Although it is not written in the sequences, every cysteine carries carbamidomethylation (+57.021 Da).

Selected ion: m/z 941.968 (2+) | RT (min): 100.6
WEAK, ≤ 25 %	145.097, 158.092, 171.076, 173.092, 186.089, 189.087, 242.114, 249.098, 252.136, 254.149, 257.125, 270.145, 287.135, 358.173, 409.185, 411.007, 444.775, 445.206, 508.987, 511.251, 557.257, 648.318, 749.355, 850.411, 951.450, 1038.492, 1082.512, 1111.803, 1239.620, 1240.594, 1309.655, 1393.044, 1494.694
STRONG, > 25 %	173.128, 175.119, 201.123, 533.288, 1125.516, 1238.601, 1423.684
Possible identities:
1. SLSTANAISSTTTDGGLMR (0.99)
Modifications: none | Monoisotopic mass: 1881.9102 Da | Bonds covered: 13 of 18 | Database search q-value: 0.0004 | Measured neutral mass: 1881.921 Da
Interpreted peaks: y1 = 175.119, y5 = 533.288, y6 = 648.318, y7 = 749.355, y8 = 850.411, y9 = 951.450, y10 = 1038.492, y11 = 1125.516, y12 = 1238.601, y13 = 1309.655, y14 = 1423.684, y15 = 1494.694, b2 = 201.123, y1-NH3 = 158.092, b3-H2O = 270.145, b6-NH3 = 557.257, a2 = 173.128, int(TA-CO) = 145.097, int(ST-H2O) = 171.076, int(TA) = 173.092, int(AN) = 186.089, int(ST) = 189.087, int(ANA) = 257.125, int(TAN) = 287.135, int(TANA) = 358.173

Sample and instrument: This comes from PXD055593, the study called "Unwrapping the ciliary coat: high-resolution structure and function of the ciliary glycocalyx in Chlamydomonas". Organism of origin: Chlamydomonas reinhardtii. Enzyme: trypsin. Which instrument and fragmentation? Q Exactive HF and HCD.